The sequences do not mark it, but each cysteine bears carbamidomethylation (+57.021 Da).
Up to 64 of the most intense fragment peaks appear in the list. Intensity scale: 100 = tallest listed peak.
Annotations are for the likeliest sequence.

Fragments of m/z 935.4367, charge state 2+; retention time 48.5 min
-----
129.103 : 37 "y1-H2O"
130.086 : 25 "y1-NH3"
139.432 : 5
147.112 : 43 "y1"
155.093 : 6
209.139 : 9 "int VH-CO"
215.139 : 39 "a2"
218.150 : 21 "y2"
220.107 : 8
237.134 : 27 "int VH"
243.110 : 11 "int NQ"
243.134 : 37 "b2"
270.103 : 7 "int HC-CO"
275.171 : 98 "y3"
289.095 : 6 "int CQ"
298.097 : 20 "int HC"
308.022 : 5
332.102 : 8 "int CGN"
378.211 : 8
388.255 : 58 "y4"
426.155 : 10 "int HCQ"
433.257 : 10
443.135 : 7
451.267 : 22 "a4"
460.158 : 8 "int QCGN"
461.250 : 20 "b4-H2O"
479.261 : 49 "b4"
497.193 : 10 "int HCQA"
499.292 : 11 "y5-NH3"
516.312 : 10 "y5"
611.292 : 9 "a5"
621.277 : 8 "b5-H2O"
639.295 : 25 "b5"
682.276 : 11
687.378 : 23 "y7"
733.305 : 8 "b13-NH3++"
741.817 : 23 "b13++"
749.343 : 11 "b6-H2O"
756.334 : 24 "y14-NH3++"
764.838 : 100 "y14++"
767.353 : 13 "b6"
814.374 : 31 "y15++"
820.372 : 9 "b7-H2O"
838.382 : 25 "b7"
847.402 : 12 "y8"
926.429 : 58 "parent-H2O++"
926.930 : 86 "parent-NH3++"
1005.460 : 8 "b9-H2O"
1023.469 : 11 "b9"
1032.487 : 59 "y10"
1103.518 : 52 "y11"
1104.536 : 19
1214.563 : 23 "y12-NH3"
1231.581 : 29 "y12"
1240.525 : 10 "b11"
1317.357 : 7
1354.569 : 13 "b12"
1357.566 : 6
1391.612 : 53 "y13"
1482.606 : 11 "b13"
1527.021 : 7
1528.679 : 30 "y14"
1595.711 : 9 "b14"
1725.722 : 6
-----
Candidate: EIVHCQAGQCGNQIGAK (0.99)
Mods: only the fixed ones

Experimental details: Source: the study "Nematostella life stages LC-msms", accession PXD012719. Organism(s): Nematostella vectensis. The study compares proteomes, especially toxin abundances, across life stages of the sea anemone Nematostella vectensis. Unfertilized eggs (4 replicates) were re-run separately from other stages to avoid carry-over of abundant adult toxins, and one adult female sample was re-run for comparability with the earlier dataset. Enzyme used for proteolysis: trypsin. Spectra were recorded on Q Exactive using HCD fragmentation.